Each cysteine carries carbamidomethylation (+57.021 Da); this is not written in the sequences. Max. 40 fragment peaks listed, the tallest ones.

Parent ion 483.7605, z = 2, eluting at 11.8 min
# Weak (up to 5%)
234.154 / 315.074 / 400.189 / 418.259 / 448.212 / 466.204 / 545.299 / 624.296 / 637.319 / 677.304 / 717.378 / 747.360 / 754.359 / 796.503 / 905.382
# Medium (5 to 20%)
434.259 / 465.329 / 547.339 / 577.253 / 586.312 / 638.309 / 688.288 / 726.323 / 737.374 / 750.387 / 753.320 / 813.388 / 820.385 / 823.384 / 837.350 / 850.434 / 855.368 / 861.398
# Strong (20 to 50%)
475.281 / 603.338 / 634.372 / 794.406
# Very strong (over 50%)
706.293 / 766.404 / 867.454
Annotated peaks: y7 at 766.404; y8 at 867.454; y5 at 475.281; y6 at 603.338; y8-NH3 at 850.434; y6-NH3 at 586.312; y4 at 418.259
First choice: VTYQGALSK
Conf.: very high
Alternatives: none
Modifications: none | Calculated monoisotopic mass: 965.5182 Da | Explained intensity: 44% | Source protein: Ferric oxidoreductase domain-containing protein (PDIGIT_LOCUS15664, A0A9W4XZG1) | Residues: 122-130 | Protein's organism: Periconia digitata

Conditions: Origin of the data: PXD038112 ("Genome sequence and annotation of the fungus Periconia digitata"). The material is from Periconia digitata. Experimental condition: strain: Y3 (CNCM I-4278); material: mycelium. Cleavage enzyme: trypsin. Instrument used: timsTOF Pro.